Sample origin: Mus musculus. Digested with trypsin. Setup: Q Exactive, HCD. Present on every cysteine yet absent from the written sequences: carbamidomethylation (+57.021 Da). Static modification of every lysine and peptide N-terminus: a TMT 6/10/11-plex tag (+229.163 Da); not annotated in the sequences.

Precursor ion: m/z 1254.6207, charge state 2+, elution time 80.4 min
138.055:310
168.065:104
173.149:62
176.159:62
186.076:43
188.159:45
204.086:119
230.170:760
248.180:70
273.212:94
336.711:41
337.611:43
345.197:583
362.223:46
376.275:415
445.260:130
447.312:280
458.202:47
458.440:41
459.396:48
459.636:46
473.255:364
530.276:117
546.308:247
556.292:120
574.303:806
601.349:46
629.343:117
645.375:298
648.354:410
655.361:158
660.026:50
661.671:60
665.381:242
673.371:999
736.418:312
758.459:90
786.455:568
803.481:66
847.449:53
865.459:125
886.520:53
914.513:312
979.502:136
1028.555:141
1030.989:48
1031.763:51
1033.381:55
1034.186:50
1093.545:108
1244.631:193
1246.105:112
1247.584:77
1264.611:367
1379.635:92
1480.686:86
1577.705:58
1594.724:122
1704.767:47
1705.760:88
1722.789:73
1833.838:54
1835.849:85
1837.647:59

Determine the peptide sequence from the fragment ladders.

The precursor is at m/z 1254.6207, its charge is 2+, and its neutral mass is 2507.227 Da.

y ladder as read from the C-terminus, with water plus a proton (19.018) as the base:
y1 376.275: +357.257 = K(+229.16)
y2 447.312: +71.037 = A
y 665.381: +218.069 = possibly A + M(+15.99), or M + S
y 736.418: +71.037 = A
y 865.459: +129.041 = E
y 979.502: +114.043 = N
y 1093.545: +114.043 = N
y 1264.611: +171.066 = possibly G + N
y 1379.635: +115.024 = D
y 1480.686: +101.051 = T
y 1594.724: +114.038 = N
y 1722.789: +128.065 = Q
Spacing between the final y ion and MH+: 785.45 = an open gap

b-ion series, N-terminus onward, starting at 1.007 (a proton):
b1 345.197: +344.190 = D with the terminal +229.16
b2 473.255: +128.058 = Q
b3 574.303: +101.048 = T
b4 673.371: +99.068 = V
b5 786.455: +113.084 = L/I
b6 914.513: +128.058 = Q
b7 1028.555: +114.042 = N
b9 1244.631: +216.076 = possibly D + T, or E + S

Sequence with mass gaps: DQTVLQNTD[171.066]NNEA[218.069]AK. Each L may be isoleucine.

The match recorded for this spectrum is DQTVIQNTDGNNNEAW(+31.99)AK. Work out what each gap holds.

171.066: GN, 171.064 by calculation
218.069: W(+31.99), 218.069 by calculation
Total: 2507.229 Da calculated, 2507.227 Da from the precursor.

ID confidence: fairly high
Fragment assignments: b4 at 673.371 | b3 at 574.303 | tag ion at 230.170 | b1 at 345.197 | b5 at 786.455 | y1 at 376.275 | y3-NH3 at 648.354 | y9 at 1264.611 | b2 at 473.255 | b6 at 914.513 | y4 at 736.418 | a4 at 645.375 | y2 at 447.312 | a3 at 546.308 | y3 at 665.381 | b9 at 1244.631 | b4-H2O at 655.361 | b7 at 1028.555 | y6 at 979.502 | a2 at 445.260 | y5 at 865.459 | y12 at 1594.724 | b3-H2O at 556.292 | precursor-NH3++ at 1246.105 | y7 at 1093.545 | y10 at 1379.635 | a5 at 758.459 | y13-NH3 at 1705.760 | y11 at 1480.686 | y9-NH3 at 1247.584 | y13 at 1722.789 | y12-NH3 at 1577.705 | y5-H2O at 847.449 | a6 at 886.520 | y13-H2O at 1704.767